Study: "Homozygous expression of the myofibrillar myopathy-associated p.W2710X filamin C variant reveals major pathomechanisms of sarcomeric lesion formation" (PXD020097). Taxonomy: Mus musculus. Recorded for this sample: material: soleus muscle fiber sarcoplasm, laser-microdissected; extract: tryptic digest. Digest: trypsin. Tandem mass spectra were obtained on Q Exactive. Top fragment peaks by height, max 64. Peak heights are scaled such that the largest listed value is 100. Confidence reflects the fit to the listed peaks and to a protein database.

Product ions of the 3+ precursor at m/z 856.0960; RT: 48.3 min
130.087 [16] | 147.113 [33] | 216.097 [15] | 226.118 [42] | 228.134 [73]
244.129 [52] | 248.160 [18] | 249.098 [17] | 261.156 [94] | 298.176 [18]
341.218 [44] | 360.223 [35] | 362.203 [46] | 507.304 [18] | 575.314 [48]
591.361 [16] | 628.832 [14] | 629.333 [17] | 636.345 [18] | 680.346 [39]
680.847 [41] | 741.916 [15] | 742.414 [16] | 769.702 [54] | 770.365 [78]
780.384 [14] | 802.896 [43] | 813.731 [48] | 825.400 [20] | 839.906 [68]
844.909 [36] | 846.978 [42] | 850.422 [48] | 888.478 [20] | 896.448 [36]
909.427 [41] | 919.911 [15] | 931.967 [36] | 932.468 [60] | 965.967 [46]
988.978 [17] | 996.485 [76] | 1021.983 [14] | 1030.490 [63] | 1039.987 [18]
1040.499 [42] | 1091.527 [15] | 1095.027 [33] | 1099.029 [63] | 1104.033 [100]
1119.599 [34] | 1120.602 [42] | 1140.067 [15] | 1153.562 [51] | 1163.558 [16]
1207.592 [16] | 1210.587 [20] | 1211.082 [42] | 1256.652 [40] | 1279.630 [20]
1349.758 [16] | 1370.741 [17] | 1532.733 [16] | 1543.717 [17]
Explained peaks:
ion	m/z
y1	147.113
y2	261.156
y3	360.223
y5	575.314
y8	888.478
y12++	680.346
y14++	780.384
y15++	844.909
y16++	909.427
y17++	965.967
y18++	1030.490
y19++	1099.029
b4	507.304
b5	636.345
b10	1207.592
b14++	839.906
b15++	896.448
b16++	931.967
b17++	996.485
b19++	1104.033
b20++	1153.562
b21++	1210.587
y1-NH3	130.087
y2-NH3	244.129
y18-NH3++	1021.983
y21-NH3++	1211.082
b19-H2O++	1095.027
precursor-NH3+++	850.422
int(SQ)	216.097
y12++ M+1	680.847
b16++ M+1	932.468
Peptide call: KIQHELEEAEERADIAESQVNK [50%] or KLQHELEEAEERADIAESQVNK [50%]
Mass alone cannot separate the I and L versions.
Observed mass: 2565.266 Da
Likely also present: VQLLHTQNTSLINTK, charge 2, m/z 855.48; its peaks: b2 228.134, y2 248.160, b3 341.218, y3 362.203, b5 591.361, y10 1119.599, y11 1256.652